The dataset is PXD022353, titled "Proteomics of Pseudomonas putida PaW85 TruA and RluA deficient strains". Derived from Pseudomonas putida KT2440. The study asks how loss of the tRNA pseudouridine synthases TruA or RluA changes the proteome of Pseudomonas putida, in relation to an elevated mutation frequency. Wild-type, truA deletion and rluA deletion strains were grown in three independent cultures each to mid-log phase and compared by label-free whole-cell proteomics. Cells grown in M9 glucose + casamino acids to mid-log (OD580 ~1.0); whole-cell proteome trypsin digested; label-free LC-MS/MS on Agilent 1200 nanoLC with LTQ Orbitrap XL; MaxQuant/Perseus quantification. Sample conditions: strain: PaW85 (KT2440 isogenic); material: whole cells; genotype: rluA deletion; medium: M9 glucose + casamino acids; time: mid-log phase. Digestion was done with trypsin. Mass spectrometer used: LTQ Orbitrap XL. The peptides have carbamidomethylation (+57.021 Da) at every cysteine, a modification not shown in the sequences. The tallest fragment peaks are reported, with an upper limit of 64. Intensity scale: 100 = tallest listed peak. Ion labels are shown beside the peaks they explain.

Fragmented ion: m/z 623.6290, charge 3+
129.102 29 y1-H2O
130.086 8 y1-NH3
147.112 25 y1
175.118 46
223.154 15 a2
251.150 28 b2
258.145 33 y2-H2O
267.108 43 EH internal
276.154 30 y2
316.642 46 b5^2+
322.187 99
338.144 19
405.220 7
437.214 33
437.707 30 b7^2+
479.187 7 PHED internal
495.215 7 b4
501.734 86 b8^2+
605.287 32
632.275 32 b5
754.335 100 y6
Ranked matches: {"HLDEHLEQLPHEDEK": "50%", "HLDEHLEQIPHEDEK": "50%"}
The I/L forms fit the peaks equally well.
Observed mass: 1867.865 Da